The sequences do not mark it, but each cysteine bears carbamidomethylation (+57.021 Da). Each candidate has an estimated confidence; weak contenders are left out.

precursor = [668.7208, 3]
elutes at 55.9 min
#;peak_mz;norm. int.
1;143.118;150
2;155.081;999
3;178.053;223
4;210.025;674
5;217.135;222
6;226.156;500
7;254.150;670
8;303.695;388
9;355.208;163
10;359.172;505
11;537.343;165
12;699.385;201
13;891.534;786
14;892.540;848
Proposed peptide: GPVLGIAPFNFPLNLVAHK (strong)
PTMs: none; Molecular formula: C97H150N24O22; Matched intensity: 71%; Cleavages seen: 5 of 18; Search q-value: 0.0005
Explained peaks: 155.081 b2, 226.156 a3, 254.150 b3, 355.208 y3, 359.172 internal PFN, 537.343 b6, 891.534 y8, 892.540 y8 isotope

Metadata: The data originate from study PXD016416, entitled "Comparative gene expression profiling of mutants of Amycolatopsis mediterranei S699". Species: Amycolatopsis mediterranei S699. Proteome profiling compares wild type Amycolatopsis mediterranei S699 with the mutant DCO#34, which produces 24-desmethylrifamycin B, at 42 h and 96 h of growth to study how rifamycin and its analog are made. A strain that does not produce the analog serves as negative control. Experimental condition: material: cells. Protease used: trypsin. Analysis was carried out on Q Exactive.